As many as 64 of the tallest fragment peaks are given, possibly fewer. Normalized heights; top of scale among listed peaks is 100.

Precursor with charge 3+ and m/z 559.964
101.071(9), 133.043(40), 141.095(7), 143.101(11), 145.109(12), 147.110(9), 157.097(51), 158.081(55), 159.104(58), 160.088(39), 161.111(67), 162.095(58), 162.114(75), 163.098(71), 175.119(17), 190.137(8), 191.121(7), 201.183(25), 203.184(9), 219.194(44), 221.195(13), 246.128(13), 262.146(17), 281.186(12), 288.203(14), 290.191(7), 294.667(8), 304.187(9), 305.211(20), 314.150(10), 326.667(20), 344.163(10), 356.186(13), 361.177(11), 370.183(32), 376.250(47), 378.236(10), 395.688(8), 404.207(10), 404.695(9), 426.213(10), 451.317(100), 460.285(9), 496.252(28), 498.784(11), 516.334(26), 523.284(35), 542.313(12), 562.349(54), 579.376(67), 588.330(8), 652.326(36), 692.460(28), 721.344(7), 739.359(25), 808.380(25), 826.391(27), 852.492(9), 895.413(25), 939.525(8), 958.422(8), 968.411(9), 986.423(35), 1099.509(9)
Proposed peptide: (itraq8)-AM(ox)Q(deam)SSC(cam)LQK(itraq8) (confidence 0.99)
Calculated monoisotopic mass: 1676.8687 Da
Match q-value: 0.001
Protein: Fructose-bisphosphate aldolase (PTTT1_LOCUS32961, A0A8J9TRB0)
Protein's organism: Phaeodactylum tricornutum
Observed mass: 1676.870 Da
Residues whose order the peaks leave open: none
What each peak is:
- 451.32: y1
- 579.38: y2
- 562.35: y2-NH3
- 376.25: b1
- 133.04: imm C(cam)
- 652.33: b3
- 986.42: b6
- 523.28: b2
- 692.46: y3
- 826.39: b5
- 739.36: b4
- 808.38: b5-H2O
- 305.21: tag ion
- 968.41: b6-H2O
- 101.07: imm Q
- 1099.51: b7
- 852.49: y4
- 958.42: a6
- 939.53: y5
- 588.33: b3-CH4SO
- 721.34: b4-H2O
- 290.19: y2^2

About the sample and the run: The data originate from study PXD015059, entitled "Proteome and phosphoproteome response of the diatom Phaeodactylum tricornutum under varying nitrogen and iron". Organism(s): Phaeodactylum tricornutum. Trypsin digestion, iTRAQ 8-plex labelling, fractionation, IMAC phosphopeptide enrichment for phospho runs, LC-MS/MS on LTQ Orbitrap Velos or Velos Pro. Sample details: material: cells. Digestion of the proteins employed trypsin. Tandem mass spectra were obtained on LTQ Orbitrap Velos.